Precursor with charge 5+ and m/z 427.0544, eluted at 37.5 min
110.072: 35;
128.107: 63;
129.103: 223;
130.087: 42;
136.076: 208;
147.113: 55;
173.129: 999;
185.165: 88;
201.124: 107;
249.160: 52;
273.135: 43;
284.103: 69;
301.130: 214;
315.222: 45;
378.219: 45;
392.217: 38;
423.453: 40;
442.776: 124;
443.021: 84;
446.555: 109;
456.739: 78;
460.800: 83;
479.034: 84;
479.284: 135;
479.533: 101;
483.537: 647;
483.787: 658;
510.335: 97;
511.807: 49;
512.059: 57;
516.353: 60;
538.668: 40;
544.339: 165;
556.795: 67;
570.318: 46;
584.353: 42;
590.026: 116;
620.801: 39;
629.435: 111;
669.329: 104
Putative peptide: SIYHVRNIEVYKLKQLK (very high)
PTMs: none
Formula: C99H163N27O25
Calculated mass: 2130.2313 Da
Error: +2.0 ppm
Share of listed intensity explained: 50%
Precursor neutral mass: 2130.236 Da
Order not shown by the fragments: S1-I2, V5-E9, Y11-K12, K14-L16
Peak assignments: y1 (147.113), y4 (516.353), y5 (629.435), y5^2+ (315.222), y7^2+ (460.800), y8^2+ (510.335), y13^3+ (544.339), y14^3+ (590.026), b2 (201.124), b9^2+ (556.795), y1-18 (129.103), y1-17 (130.087), a2 (173.129), p-18^5+ (423.453), internal-YH-28 (273.135), internal-YH (301.130), imm H (110.072), imm Y (136.076)

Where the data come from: Organism: Homo sapiens. The proteins were cleaved with trypsin. Method used for fragmentation: HCD.